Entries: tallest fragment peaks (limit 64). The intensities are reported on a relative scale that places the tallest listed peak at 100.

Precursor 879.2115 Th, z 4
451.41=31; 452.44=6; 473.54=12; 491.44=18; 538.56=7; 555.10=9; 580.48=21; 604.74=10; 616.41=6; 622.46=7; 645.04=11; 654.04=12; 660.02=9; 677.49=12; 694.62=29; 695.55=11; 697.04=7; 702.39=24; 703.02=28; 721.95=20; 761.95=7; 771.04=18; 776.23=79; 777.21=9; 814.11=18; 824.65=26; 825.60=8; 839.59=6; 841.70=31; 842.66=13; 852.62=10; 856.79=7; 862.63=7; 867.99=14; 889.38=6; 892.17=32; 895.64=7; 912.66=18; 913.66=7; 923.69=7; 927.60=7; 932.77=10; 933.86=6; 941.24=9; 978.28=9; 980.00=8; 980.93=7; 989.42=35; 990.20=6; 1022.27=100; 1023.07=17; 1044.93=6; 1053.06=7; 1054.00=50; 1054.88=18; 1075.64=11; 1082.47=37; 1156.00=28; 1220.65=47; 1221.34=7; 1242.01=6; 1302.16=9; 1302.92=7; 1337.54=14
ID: [TMTpro]-K[TMTpro]DEPPLDFPDTLEGFEYAFNEK[TMTpro] - 99%
Mods: a TMTpro tag on the N-terminus, a TMTpro tag on K1 and a TMTpro tag on K22
Intensity explained: 50%
Bond coverage: 15 of 21
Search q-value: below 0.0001
Observed mass: 3512.817 Da
Stretches of unproven order: K1-D2, P4-L6, D7-F8, P9-T11
Identified fragments:
* 451.41 = y1+
* 452.44 = y1+ iso1
* 491.44 = b3++
* 538.56 = y6++
* 580.48 = y2+
* 645.04 = b6++
* 677.49 = y3-NH3+
* 694.62 = y3+
* 695.55 = y3+ iso1
* 776.23 = b8++
* 824.65 = a2+ or b9++
* 841.70 = y4+
* 842.66 = y4+ iso1
* 852.62 = b2+
* 895.64 = y5-NH3+
* 912.66 = y5+
* 913.66 = y5+ iso1
* 923.69 = b11-H2O++
* 932.77 = b11++
* 989.42 = b12++
* 1054.00 = b13++
* 1075.64 = y6+
* 1082.47 = b14++
* 1156.00 = b15++
* 1302.16 = b17++
* 1337.54 = b18++

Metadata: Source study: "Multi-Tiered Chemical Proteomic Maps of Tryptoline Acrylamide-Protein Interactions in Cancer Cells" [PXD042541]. Source species: Homo sapiens. The study maps protein targets of stereochemically defined, alkyne-tagged tryptoline acrylamide electrophiles (stereoprobes) in human cancer cells. It combines protein-directed and cysteine-directed activity-based protein profiling of compound-treated cells. Each run appears to combine several compound treatments in one multiplexed sample. Sample details: strain: Ramos; material: cells. Protease: trypsin. Fragmentation was carried out by CID. Low-resolution MS/MS; allow 0.5 m/z on fragment masses.